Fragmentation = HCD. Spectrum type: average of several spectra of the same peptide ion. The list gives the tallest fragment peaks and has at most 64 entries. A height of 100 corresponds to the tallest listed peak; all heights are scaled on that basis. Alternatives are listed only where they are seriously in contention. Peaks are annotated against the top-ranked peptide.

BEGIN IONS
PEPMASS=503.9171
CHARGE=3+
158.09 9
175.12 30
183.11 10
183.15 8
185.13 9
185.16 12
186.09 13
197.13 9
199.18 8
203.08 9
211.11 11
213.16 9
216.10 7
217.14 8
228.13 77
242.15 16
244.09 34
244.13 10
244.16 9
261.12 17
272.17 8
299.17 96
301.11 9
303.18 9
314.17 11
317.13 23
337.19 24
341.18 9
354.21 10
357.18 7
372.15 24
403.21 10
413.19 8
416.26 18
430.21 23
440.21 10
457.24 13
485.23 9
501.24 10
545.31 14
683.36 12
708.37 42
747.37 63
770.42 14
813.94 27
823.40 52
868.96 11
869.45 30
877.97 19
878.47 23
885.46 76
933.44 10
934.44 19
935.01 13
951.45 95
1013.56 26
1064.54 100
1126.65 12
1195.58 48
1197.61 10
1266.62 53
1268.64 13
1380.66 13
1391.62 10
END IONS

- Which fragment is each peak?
  m/z 158.09: y(1)-NH3
m/z 175.12: y(1)
m/z 186.09: internal-NA
m/z 211.11: b(2)-NH3
m/z 216.10: internal-QD-CO
m/z 228.13: b(2)
m/z 242.15: internal-LQ
m/z 244.09: internal-QD
m/z 299.17: b(3)
m/z 303.18: y(2)
m/z 357.18: internal-LQD
m/z 416.26: y(3)
m/z 545.31: y(4)
m/z 708.37: y(5)
m/z 823.40: y(6)
m/z 933.44: y(7)-H2O
m/z 951.45: y(7)
m/z 1064.54: y(8)

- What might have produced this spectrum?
  INAM(ox)LQDYELQR, 99%